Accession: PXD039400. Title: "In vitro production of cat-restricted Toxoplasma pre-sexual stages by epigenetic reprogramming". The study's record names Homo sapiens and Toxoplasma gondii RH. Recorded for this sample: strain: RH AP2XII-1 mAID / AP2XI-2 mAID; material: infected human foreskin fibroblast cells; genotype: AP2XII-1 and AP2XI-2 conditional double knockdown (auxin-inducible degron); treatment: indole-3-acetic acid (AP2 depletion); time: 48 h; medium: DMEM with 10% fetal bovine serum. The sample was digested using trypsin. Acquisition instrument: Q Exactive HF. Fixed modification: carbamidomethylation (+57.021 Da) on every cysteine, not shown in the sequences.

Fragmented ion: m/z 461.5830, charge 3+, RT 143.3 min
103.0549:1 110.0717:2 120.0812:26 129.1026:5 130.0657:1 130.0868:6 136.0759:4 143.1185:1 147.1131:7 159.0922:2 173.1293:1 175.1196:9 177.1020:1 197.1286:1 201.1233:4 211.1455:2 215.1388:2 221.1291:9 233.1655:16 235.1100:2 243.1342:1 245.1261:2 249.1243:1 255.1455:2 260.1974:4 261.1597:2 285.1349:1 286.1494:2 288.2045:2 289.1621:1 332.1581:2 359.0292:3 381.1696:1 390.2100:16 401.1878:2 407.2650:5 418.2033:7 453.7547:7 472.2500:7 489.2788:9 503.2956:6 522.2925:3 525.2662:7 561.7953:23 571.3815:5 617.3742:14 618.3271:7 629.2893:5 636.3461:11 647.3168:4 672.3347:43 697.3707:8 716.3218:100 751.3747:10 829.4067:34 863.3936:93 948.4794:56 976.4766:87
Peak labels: {"120.08": "immonium F", "129.10": "y1-H2O", "130.09": "y1-NH3", "147.11": "y1", "233.17": "a2", "260.20": "y2", "261.16": "b2", "407.27": "y3", "453.75": "y7^2+", "522.29": "y4", "561.80": "y9^2+", "948.48": "a8", "976.48": "b8"}
Possible identities:
1. FISELRDDFLK (firm, 99%)
Bond coverage: 6 of 10; Species: Homo sapiens; Precursor neutral mass: 1381.727 Da; Stretches of unproven order: F1-I2, S3-E4, L5-D7